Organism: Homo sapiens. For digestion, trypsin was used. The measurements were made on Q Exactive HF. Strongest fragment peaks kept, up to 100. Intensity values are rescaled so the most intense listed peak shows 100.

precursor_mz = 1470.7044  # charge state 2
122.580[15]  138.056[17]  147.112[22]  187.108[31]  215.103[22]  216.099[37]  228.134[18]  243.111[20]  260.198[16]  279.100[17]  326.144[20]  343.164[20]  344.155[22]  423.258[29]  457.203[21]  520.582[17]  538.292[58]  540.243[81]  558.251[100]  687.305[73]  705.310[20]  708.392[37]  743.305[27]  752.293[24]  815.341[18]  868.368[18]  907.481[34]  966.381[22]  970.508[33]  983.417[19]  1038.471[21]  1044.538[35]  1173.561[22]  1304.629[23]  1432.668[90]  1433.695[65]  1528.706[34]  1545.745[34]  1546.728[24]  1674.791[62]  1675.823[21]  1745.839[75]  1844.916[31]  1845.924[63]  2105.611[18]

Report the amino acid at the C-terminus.
Lysine, i.e. K.

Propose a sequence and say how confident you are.
DVQNTFYDIVAELGAMEHAQAVDYIK
Estimated probability: 99%

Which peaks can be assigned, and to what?
y1 147.112, y2 260.198, y3 423.258, y4 538.292, y6 708.392, y8 907.481, y9 1044.538, y11 1304.629, y13 1432.668, y14 1545.745, y15 1674.791, y16 1745.839, y17 1844.916, b2 215.103, b3 343.164, b4 457.203, b5 558.251, b6 705.310, b7 868.368, b8 983.417, y18-H2O 2+ 970.508, b5-H2O 540.243, b6-H2O 687.305, b8-NH3 966.381, a2 187.108, internal NT 216.099, internal VQ 228.134, internal QNT-H2O 326.144, internal QNT 344.155, y17 13C 1845.924

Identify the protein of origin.
NADPH--cytochrome P450 reductase (POR, P16435), residues 638 to 663.

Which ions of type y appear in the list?
y1, y2, y3, y4, y6, y8, y9, y11, y13, y14, y15, y16 and y17.